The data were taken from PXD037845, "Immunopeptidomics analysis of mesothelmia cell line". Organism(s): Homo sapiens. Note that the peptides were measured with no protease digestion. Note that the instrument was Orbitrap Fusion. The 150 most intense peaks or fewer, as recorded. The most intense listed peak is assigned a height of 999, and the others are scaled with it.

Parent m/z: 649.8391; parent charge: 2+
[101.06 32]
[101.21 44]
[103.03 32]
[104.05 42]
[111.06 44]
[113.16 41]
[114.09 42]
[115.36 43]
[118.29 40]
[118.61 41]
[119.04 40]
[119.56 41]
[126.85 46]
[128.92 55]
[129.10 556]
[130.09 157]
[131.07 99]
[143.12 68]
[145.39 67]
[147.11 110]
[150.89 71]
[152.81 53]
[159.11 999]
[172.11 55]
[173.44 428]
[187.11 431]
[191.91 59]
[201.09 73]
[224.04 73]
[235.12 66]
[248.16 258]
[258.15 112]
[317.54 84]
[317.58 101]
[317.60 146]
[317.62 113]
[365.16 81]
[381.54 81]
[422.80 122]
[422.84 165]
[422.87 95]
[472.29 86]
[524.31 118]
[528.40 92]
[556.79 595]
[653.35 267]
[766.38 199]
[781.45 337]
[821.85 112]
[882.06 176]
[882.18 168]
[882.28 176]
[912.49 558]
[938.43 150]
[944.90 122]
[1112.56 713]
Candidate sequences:
1. SVAEMKEYITK	99%
Chemical formula: C57H95N13O19S
Theoretical neutral mass: 1297.6588 Da
Protein's organism: Homo sapiens
Order not fixed by the main ion series: S1-V2
Annotation:
- 159.11: a2
- 1112.56: y9
- 556.79: y9++
- 912.49: y7
- 129.10: y1-H2O
- 187.11: b2
- 781.45: y6
- 653.35: y5
- 248.16: y2
- 130.09: y1-NH3
- 938.43: b8
- 524.31: y4
- 258.15: b3
- 147.11: y1
- 201.09: int(AE)
- 104.05: imm(M)